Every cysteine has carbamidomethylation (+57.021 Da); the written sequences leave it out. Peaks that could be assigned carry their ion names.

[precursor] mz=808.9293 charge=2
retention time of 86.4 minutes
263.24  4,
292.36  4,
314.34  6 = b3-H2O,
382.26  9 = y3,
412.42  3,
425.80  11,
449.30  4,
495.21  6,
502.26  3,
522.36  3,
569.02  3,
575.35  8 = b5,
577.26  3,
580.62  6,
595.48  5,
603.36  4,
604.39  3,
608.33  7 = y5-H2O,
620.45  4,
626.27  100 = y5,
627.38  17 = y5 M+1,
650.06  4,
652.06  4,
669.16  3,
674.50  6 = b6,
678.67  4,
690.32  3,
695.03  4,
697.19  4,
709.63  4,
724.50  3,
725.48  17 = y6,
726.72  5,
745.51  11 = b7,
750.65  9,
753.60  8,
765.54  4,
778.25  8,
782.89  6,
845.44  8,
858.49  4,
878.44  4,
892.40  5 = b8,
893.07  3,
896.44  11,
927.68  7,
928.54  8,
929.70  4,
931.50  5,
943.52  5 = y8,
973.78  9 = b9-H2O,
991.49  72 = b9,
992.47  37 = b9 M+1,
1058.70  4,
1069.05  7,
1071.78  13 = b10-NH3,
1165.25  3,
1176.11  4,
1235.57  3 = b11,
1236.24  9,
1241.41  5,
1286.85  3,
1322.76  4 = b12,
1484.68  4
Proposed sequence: M[Oxidation]ALDKVAFVPFSYL (0.90)
Monoisotopic mass: 1615.8320 Da | Mass error: +7.4 ppm | Explained intensity: 59% | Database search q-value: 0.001 | Precursor neutral mass: 1615.844 Da | Order taken from the database: M1-K5, P10-F11, Y13-L14

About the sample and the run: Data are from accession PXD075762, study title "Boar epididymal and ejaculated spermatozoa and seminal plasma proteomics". Organism: Sus scrofa domesticus. The proteins were cleaved with trypsin. Note that the data were acquired on LTQ Orbitrap Velos with CID fragmentation. Fragment tolerance: 0.5 m/z.